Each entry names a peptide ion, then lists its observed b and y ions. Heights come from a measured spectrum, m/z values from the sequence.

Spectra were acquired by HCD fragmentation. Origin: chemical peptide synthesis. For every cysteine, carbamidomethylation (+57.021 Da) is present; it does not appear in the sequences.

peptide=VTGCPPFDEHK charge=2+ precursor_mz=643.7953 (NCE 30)
• 147.1128 — 30 y1;
• 201.1234 — 180 b2;
• 258.1448 — 20 b3;
• 284.1717 — 40 y2;
• 386.6848 — 10 y6²⁺;
• 413.2143 — 20 y3;
• 418.1755 — 90 b4;
• 435.2112 — 230 y7²⁺;
• 515.2283 — 60 b5;
• 528.2413 — 20 y4;
• 543.7373 — 20 y9²⁺;
• 594.2611 — 70 y10²⁺;
• 675.3097 — 20 y5;
• 772.3624 — 130 y6;
• 869.4152 — 1000 y7;
• 1029.4458 — 30 y8;
• 1086.4673 — 190 y9;
• 1187.5150 — 30 y10

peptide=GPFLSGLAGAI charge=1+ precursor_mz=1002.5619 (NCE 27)
• 132.1019 — 20 y1;
• 155.0815 — 80 b2;
• 203.1390 — 20 y2;
• 260.1605 — 50 y3;
• 302.1499 — 420 b3;
• 331.1976 — 90 y4;
• 415.2340 — 190 b4;
• 444.2816 — 60 y5;
• 501.3031 — 130 y6;
• 502.2660 — 390 b5;
• 559.2875 — 460 b6;
• 588.3351 — 230 y7;
• 672.3715 — 700 b7;
• 701.4192 — 150 y8;
• 743.4086 — 1000 b8;
• 800.4301 — 420 b9;
• 871.4672 — 870 b10;
• 945.5404 — 20 y10

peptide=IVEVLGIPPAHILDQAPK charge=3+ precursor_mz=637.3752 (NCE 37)
• 147.1128 — 50 y1;
• 213.1598 — 460 b2;
• 244.1656 — 400 y2;
• 315.2027 — 50 y3;
• 342.2024 — 360 b3;
• 441.2708 — 70 b4;
• 443.2613 — 100 y4;
• 461.2613 — 70 y8²⁺;
• 496.7798 — 20 y9²⁺;
• 545.3062 — 180 y10²⁺;
• 558.2882 — 40 y5;
• 593.8326 — 1000 y11²⁺;
• 671.3723 — 90 y6;
• 784.4564 — 70 y7;
• 921.5153 — 50 y8;
• 992.5524 — 40 y9;
• 1089.6051 — 110 y10;
• 1186.6578 — 240 y11

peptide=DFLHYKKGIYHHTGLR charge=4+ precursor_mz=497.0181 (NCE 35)
• 175.1190 — 359 y1;
• 223.6397 — 16 y4²⁺;
• 263.1026 — 438 b2;
• 288.2030 — 47 y2;
• 292.1692 — 1000 y5²⁺;
• 345.2245 — 359 y3;
• 360.6986 — 312 y6²⁺;
• 376.1867 — 31 b3;
• 394.5561 — 62 y10³⁺;
• 437.2544 — 47 y11³⁺;
• 442.2303 — 234 y7²⁺;
• 446.2722 — 922 y4;
• 466.7531 — 94 b7²⁺;
• 491.6089 — 172 y12³⁺;
• 495.2638 — 31 b8²⁺;
• 498.7723 — 62 y8²⁺;
• 513.2456 — 156 b4;
• 527.2831 — 578 y9²⁺;
• 537.2952 — 1000 y13³⁺;
• 547.6159 — 16 b13³⁺;
• 551.8058 — 16 b9²⁺;
• 574.9899 — 672 y14³⁺;
• 583.3311 — 594 y5;
• 591.3306 — 391 y10²⁺;
• 624.0127 — 47 y15³⁺;
• 633.3375 — 31 b10²⁺;
• 655.3780 — 188 y11²⁺;
• 676.3090 — 31 b5;
• 701.8669 — 156 b11²⁺;
• 720.3900 — 141 y6;
• 736.9097 — 281 y12²⁺;
• 804.4039 — 16 b6;
• 805.4391 — 31 y13²⁺;
• 883.4533 — 78 y7;
• 1053.5588 — 62 y9

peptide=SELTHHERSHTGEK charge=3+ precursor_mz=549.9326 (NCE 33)
• 147.1128 — 156 y1;
• 217.0819 — 583 b2;
• 276.1554 — 31 y2;
• 330.1660 — 94 b3;
• 333.1768 — 42 y3;
• 407.7119 — 31 y7²⁺;
• 431.2137 — 42 b4;
• 434.2245 — 94 y4;
• 472.2332 — 94 y8²⁺;
• 540.7627 — 385 y9²⁺;
• 607.7867 — 42 b10²⁺;
• 609.2921 — 500 y10²⁺;
• 658.3155 — 42 y6;
• 659.8160 — 771 y11²⁺;
• 686.8213 — 104 b12²⁺;
• 716.3580 — 1000 y12²⁺;
• 751.3426 — 240 b13²⁺;
• 780.8793 — 73 y13²⁺;
• 814.4166 — 52 y7;
• 943.4592 — 62 y8;
• 1080.5181 — 104 y9

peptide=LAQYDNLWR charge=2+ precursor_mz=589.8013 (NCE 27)
• 175.1190 — 170 y1;
• 185.1284 — 340 b2;
• 313.1870 — 260 b3;
• 361.1983 — 280 y2;
• 474.2823 — 100 y3;
• 476.2504 — 30 b4;
• 497.7407 — 200 y7²⁺;
• 533.2593 — 70 y8²⁺;
• 588.3253 — 210 y4;
• 591.2773 — 20 b5;
• 703.3522 — 430 y5;
• 818.4043 — 20 b7;
• 866.4155 — 1000 y6;
• 994.4741 — 520 y7;
• 1065.5112 — 250 y8

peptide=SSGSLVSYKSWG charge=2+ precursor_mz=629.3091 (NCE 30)
• 175.0713 — 290 b2;
• 232.0928 — 100 b3;
• 262.1186 — 120 y2;
• 319.1248 — 320 b4;
• 349.1506 — 80 y3;
• 432.2089 — 250 b5;
• 477.2456 — 350 y4;
• 531.2773 — 160 b6;
• 640.3090 — 240 y5;
• 727.3409 — 1000 y6;
• 826.4094 — 700 y7;
• 939.4935 — 200 y8;
• 996.4996 — 160 b10;
• 1026.5255 — 50 y9;
• 1083.5470 — 120 y10

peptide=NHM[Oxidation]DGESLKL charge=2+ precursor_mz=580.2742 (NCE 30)
• 132.1019 — 54 y1;
• 252.1091 — 1000 b2;
• 260.1969 — 957 y2;
• 350.6214 — 22 b6²⁺;
• 373.2809 — 87 y3;
• 394.1374 — 54 b7²⁺;
• 399.1445 — 130 b3;
• 460.3130 — 152 y4;
• 514.1714 — 109 b4;
• 514.7269 — 87 b9²⁺;
• 523.2527 — 457 y9²⁺;
• 571.1929 — 43 b5;
• 646.3770 — 185 y6;
• 700.2355 — 370 b6;
• 761.4039 — 228 y7;
• 787.2675 — 467 b7;
• 900.3516 — 685 b8;
• 908.4393 — 500 y8;
• 1028.4465 — 22 b9

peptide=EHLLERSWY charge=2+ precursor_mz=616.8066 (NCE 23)
• 182.0812 — 90 y1;
• 267.1088 — 640 b2;
• 368.1605 — 40 y2;
• 380.1928 — 370 b3;
• 433.2299 — 20 b7²⁺;
• 455.1925 — 20 y3;
• 493.2769 — 80 b4;
• 526.2696 — 340 b8²⁺;
• 552.2853 — 340 y8²⁺;
• 611.2936 — 180 y4;
• 622.3195 — 40 b5;
• 740.3362 — 340 y5;
• 778.4206 — 30 b6;
• 853.4203 — 730 y6;
• 865.4526 — 60 b7;
• 966.5043 — 1000 y7;
• 1051.5320 — 60 b8

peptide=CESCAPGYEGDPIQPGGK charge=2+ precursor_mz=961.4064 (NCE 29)
• 204.1343 — 40 y2;
• 261.1557 — 40 y3;
• 290.0805 — 230 b2;
• 358.2085 — 980 y4;
• 377.1125 — 190 b3;
• 486.2671 — 90 y5;
• 537.1432 — 60 b4;
• 608.1803 — 180 b5;
• 657.8199 — 140 y13²⁺;
• 693.3384 — 30 y14²⁺;
• 696.4039 — 490 y7;
• 705.2331 — 10 b6;
• 762.2545 — 20 b7;
• 811.4308 — 30 y8;
• 868.4523 — 140 y9;
• 925.3179 — 40 b8;
• 997.4949 — 120 y10;
• 1054.3605 — 50 b9;
• 1160.5582 — 60 y11;
• 1217.5797 — 80 y12;
• 1226.4088 — 40 b11;
• 1314.6324 — 1000 y13;
• 1385.6696 — 120 y14;
• 1436.5457 — 20 b13;
• 1545.7002 — 10 y15;
• 1564.6042 — 50 b14;
• 1632.7323 — 30 y16

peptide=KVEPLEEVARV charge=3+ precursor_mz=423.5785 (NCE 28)
• 118.0863 — 60 y1;
• 222.6501 — 110 y4²⁺;
• 228.1707 — 30 b2;
• 274.1874 — 140 y2;
• 284.1787 — 20 b5²⁺;
• 287.1714 — 10 y5²⁺;
• 345.2245 — 870 y3;
• 348.7000 — 20 b6²⁺;
• 357.2133 — 400 b3;
• 444.2929 — 810 y4;
• 454.2660 — 760 b4;
• 456.7611 — 60 y8²⁺;
• 567.3501 — 670 b5;
• 573.3355 — 1000 y5;
• 696.3926 — 320 b6;
• 702.3781 — 450 y6;
• 815.4622 — 20 y7;
• 825.4352 — 210 b7